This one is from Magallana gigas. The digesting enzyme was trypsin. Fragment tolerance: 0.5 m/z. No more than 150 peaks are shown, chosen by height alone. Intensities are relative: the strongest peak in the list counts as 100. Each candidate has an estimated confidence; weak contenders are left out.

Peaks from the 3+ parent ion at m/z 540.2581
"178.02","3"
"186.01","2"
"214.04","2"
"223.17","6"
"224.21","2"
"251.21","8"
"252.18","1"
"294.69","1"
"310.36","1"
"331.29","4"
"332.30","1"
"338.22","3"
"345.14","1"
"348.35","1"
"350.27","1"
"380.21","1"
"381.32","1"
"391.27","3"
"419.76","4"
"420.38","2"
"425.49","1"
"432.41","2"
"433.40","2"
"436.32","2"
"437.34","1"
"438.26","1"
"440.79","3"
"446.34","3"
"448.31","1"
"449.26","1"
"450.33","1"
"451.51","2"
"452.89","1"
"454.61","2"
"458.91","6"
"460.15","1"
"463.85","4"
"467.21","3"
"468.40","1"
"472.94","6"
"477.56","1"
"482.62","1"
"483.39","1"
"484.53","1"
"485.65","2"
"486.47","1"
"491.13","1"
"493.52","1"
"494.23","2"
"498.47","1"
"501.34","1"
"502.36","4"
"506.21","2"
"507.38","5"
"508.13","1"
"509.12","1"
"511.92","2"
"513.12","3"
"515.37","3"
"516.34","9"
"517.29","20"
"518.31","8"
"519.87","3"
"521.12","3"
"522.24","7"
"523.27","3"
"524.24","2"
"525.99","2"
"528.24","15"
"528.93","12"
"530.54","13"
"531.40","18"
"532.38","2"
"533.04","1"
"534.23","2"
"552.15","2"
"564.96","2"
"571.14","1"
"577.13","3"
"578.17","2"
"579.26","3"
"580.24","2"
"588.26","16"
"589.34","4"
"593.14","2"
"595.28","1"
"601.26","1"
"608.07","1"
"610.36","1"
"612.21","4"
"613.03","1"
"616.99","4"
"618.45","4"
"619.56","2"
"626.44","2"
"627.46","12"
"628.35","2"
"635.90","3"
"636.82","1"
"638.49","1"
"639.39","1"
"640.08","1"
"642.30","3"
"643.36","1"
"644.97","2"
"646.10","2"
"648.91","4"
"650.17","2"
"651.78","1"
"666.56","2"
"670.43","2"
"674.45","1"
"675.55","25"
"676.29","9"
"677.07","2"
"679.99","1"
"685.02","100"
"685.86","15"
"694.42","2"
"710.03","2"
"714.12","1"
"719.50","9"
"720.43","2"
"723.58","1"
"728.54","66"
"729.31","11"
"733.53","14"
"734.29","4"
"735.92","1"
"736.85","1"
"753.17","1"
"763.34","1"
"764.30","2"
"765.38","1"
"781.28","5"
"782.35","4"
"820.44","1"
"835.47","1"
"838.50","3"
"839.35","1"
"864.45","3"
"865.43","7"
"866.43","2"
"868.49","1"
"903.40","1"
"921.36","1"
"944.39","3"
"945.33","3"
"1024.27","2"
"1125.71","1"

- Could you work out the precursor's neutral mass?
  The expression (m/z − 1.00728) × 3 evaluates to 1617.752 Da.

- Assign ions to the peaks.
  331.29 → y3
446.34 → y4
517.29 → y5
588.26 → y6
675.55 → y7
838.50 → y8
419.76 → y8^2
627.46 → y12^2
685.02 → y13^2
728.54 → y14^2
251.21 → b2
467.21 → b4
781.28 → b7
391.27 → b7^2
944.39 → b8
472.94 → b8^2
516.34 → b9^2
644.97 → b12^2
719.50 → y14-H2O^2
223.17 → a2
676.29 → y13-NH3^2 or y13-H2O^2
518.31 → y5 iso1
589.34 → y6 iso1
839.35 → y8 iso1

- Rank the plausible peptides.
  YSDTKGEYSAADIAK (99%)

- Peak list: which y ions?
  y3, y4, y5, y6, y7, y8, y12, y13 and y14.

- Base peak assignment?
  The peak at m/z 685.02 belongs to y13^2, i.e. the last 13 residues (DTKGEYSAADIAK), charge 2+.

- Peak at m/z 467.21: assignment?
  Identity of m/z 467.21: b4 - the first 4 residues (YSDT), charge 1+.